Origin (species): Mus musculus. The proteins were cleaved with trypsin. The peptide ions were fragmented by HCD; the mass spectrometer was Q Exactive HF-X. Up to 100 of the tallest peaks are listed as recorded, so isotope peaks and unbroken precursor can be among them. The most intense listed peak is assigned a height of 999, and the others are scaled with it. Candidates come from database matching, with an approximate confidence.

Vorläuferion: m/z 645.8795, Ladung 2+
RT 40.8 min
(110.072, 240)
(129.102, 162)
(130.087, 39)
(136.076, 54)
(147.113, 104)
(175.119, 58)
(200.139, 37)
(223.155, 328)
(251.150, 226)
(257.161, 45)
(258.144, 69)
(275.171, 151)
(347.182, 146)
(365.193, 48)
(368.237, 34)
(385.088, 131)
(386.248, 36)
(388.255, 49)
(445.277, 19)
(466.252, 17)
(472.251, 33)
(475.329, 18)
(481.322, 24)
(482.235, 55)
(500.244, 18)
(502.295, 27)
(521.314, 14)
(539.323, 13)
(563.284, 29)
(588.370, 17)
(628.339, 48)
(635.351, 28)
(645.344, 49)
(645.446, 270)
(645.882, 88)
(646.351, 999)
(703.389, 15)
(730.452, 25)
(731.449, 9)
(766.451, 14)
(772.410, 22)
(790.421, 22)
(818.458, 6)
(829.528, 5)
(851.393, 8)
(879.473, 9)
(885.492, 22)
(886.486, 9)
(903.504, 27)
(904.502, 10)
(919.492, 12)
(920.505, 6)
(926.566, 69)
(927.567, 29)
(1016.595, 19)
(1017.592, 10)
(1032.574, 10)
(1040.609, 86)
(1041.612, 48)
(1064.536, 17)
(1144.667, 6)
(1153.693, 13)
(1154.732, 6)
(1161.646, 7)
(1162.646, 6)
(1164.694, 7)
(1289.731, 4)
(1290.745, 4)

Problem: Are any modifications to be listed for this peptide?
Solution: Modifications to report: none.

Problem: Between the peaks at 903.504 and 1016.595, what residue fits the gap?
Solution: A difference of 113.091 is observed; it matches leucine or isoleucine (L/I), residue mass 113.084.

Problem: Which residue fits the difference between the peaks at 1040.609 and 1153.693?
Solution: The match is leucine or isoleucine (L/I): gap 113.084, residue mass 113.084.

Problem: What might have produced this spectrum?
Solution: HINPVAASLIQK (99%)

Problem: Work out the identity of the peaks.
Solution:
110.072 → imm. H
129.102 → y1-H2O
130.087 → y1-NH3
147.113 → y1
223.155 → a2
251.150 → b2
257.161 → y2-H2O
258.144 → y2-NH3
275.171 → y2
347.182 → b3-H2O
365.193 → b3
388.255 → y3
588.370 → y5
645.882 → precursor(2+)
703.389 → b7
730.452 → y7
731.449 → y7 isotope
772.410 → b8-H2O
790.421 → b8
885.492 → b9-H2O
903.504 → b9
904.502 → b9 isotope
926.566 → y9
927.567 → y9 isotope
1016.595 → b10
1017.592 → b10 isotope
1040.609 → y10
1041.612 → y10 isotope
1153.693 → y11
1290.745 → precursor